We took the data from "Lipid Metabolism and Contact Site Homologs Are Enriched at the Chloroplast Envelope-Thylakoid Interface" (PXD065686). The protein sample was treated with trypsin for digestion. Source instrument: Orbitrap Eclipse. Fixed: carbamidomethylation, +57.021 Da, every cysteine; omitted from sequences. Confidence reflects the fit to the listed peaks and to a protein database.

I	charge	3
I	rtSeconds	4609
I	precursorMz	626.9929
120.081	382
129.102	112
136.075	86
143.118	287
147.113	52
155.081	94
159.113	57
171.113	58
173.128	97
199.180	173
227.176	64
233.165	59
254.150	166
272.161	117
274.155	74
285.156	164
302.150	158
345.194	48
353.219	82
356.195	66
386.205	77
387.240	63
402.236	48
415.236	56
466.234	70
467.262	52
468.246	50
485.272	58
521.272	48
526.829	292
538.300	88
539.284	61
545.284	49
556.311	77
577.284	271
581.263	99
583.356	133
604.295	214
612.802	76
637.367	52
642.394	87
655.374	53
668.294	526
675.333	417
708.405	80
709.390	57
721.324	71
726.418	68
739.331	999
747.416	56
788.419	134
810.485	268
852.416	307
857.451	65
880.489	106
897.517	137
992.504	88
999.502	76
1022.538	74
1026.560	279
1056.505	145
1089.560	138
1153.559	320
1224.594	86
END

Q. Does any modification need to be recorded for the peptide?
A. Yes. On the peptide: oxidation on M16.

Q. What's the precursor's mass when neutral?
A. The m/z less the proton mass (1.00728), all multiplied by 3, is 1877.957 Da.

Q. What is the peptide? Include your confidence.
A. GITVNAVAPGFIASDM(+15.99)TAK (0.99)

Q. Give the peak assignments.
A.
mz,ion
739.331,y7
668.294,y6
675.333,y7-CH4SO
120.081,F immonium
1153.559,y11
852.416,y8
143.118,a2
577.284,y11^2+
604.295,y6-CH4SO
254.150,b3-H2O
285.156,int. VNA
302.150,int. PGF
1056.505,y10
1089.560,y11-CH4SO
788.419,y8-CH4SO
272.161,b3
129.102,y1-H2O
880.489,b10
581.263,y5
155.081,int. PG
538.300,b6-H2O
992.504,y10-CH4SO
1224.594,y12
353.219,b4-H2O
708.405,b8-H2O
386.205,int. TVNA
556.311,b6
612.802,y12^2+
721.324,y7-H2O
466.234,y4
726.418,b8
356.195,int. NAVA
539.284,b6-NH3
485.272,b5
171.113,b2
709.390,b8-NH3
415.236,int. PGFI
655.374,b7
147.113,y1
637.367,b7-H2O
467.262,b5-H2O
468.246,b5-NH3
545.284,y11-CH4SO^2+
402.236,y4-CH4SO

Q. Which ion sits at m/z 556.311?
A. m/z 556.311, ion b6, the first 6 residues (GITVNA), charge 1+.